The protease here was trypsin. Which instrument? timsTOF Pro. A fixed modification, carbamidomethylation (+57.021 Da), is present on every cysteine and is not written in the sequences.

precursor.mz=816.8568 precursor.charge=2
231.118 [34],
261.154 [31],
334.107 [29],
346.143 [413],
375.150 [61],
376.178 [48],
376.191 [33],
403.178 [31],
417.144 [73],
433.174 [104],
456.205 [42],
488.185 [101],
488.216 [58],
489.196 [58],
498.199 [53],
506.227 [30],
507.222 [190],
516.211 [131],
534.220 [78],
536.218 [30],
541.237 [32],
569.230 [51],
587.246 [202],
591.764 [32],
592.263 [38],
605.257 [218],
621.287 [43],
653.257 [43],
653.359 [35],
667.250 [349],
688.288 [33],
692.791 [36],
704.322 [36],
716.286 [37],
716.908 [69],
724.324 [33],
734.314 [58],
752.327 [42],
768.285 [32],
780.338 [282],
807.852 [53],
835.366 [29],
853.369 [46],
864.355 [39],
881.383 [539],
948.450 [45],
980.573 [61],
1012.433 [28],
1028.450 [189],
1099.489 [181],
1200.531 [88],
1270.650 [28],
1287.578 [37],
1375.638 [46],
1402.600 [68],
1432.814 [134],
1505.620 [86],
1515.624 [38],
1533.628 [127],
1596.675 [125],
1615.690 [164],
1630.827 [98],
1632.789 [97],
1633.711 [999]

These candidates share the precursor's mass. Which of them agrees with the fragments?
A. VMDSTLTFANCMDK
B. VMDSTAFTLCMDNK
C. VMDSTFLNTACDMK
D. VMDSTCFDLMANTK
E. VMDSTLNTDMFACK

B: VMDSTAFTLCMDNK. Per candidate, the matched b and y ions number 10 for A, 19 for B, 9 for C, 9 for D and 9 for E.

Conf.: 0.99
Peak annotations: b2 (231.12); y2 (261.15); internal MDS (334.11); b3 (346.14); internal DSTA (375.15); y3 (376.18); b4 (433.17); a5 (506.23); y4 (507.22); b5-H2O (516.21); b5 (534.22); y9-H2O++ (541.24); b6-H2O (587.25); y10-H2O++ (591.76); y10-NH3++ (592.26); b6 (605.26); y5 (667.25); y12-H2O++ (692.79); b7-H2O (734.31); b7 (752.33); y6 (780.34); parent-H2O++ (807.85); b8-H2O (835.37); b8 (853.37); y7-NH3 (864.36); y7 (881.38); b9-H2O (948.45); y8 (1028.45); y9 (1099.49); y10 (1200.53); y11 (1287.58); y12 (1402.60); y13-H2O (1515.62); y13 (1533.63)